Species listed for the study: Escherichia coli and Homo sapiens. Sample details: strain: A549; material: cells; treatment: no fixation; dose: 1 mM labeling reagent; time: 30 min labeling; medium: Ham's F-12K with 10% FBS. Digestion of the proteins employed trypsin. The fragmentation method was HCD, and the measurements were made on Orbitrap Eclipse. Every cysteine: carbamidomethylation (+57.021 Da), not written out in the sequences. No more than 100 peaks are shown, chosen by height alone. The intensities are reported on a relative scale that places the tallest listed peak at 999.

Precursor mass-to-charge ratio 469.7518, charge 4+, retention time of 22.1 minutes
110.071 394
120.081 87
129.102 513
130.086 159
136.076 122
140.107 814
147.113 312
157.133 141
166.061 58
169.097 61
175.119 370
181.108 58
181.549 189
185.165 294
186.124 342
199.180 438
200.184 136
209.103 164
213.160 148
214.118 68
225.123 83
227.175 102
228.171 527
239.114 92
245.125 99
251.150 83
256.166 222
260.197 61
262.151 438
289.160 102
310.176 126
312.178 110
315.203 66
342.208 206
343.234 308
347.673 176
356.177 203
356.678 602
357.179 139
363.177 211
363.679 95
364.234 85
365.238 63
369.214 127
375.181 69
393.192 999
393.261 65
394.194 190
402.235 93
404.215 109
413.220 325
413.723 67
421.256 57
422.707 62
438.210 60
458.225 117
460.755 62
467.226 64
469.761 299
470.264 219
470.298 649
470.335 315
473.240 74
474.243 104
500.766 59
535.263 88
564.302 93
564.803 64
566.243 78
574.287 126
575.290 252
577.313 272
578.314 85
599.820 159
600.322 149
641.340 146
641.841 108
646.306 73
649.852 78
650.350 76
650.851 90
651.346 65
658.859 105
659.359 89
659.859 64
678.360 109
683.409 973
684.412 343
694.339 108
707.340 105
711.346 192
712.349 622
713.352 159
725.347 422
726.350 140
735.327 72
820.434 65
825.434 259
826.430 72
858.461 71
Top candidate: VIAHGKDHPTAATK[Propionyl]MSR
Confidence in the match: probable
Runners-up: none
Mods: propionylation on K14; Molecular formula: C80H134N26O24S; Calculated monoisotopic mass: 1874.9785 Da; Share of listed intensity explained: 24%; Cleavages seen: 10 of 16; Species: Homo sapiens; Observed mass: 1874.978 Da
Peaks accounted for: 110.071 = imm(H), 175.119 = y1+, 185.165 = a2+, 213.160 = b2+, 245.125 = y2-NH3+, 262.151 = y2+, 289.160 = y4++, 375.181 = y3-H2O+, 393.192 = y3+, 393.261 = a4+, 394.194 = y3+ isotope, 421.256 = b4+, 438.210 = internal HGKD, 500.766 = y9-H2O++, 564.302 = b11++, 564.803 = b11++ isotope, 577.313 = y4+, 578.314 = y4+ isotope, 599.820 = b12++, 600.322 = b12++ isotope, 641.340 = b13-H2O++, 641.841 = b13-H2O++ isotope, 678.360 = y5+, 820.434 = y7+, 858.461 = b8+